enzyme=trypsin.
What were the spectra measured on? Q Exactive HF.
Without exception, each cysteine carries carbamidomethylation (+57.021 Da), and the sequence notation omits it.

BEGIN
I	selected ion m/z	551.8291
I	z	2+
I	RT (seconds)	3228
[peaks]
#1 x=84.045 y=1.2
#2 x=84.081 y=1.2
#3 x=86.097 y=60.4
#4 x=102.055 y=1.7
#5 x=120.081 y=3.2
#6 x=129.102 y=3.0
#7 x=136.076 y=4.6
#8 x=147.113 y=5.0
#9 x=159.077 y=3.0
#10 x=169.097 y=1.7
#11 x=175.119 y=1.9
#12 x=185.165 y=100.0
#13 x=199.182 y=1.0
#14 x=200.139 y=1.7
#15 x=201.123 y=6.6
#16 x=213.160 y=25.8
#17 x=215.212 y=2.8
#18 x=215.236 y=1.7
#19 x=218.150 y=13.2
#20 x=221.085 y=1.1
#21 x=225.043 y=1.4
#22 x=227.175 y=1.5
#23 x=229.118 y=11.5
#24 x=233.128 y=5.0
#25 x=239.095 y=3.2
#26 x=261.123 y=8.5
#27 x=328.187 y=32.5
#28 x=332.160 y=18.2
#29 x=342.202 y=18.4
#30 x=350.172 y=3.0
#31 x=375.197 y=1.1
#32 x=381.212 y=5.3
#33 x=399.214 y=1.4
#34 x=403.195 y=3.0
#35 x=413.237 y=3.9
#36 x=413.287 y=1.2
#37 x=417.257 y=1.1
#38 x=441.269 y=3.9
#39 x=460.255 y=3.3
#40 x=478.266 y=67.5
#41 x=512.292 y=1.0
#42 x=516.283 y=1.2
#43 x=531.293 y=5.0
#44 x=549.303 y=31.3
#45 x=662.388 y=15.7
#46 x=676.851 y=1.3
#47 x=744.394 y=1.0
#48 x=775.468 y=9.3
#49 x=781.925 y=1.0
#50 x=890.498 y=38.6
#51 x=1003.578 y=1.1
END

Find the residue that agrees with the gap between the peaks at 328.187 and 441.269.
The gap equals 113.082 and corresponds to leucine or isoleucine (L/I), which has a residue mass of 113.084.

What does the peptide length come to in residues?
10 residues long.

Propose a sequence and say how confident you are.
VIDLLAPYAK, probability 0.99

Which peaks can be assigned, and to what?
y1 (147.113), y2 (218.150), y3 (381.212), y4 (478.266), y5 (549.303), y6 (662.388), y7 (775.468), y8 (890.498), y9 (1003.578), b2 (213.160), b3 (328.187), b4 (441.269), y1-H2O (129.102), y2-H2O (200.139), y2-NH3 (201.123), y4-H2O (460.255), a2 (185.165), AP internal (169.097), LL-CO internal (199.182), LL internal (227.175), ID internal (229.118), PY-CO internal (233.128), PY internal (261.123), APY internal (332.160), IDL internal (342.202), APYA internal (403.195), DLLA internal (413.237), imm(K-NH3) (84.081), imm(L/I) (86.097), imm(Y) (136.076)

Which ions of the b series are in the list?
b2, b3 and b4.

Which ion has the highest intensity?
At m/z 185.165 the ion is a2, which denotes the first 2 residues (VI), charge 1+, minus CO.

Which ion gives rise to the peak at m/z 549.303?
The peak at m/z 549.303 is assigned to y5, which represents the last 5 residues (APYAK), charge 1+.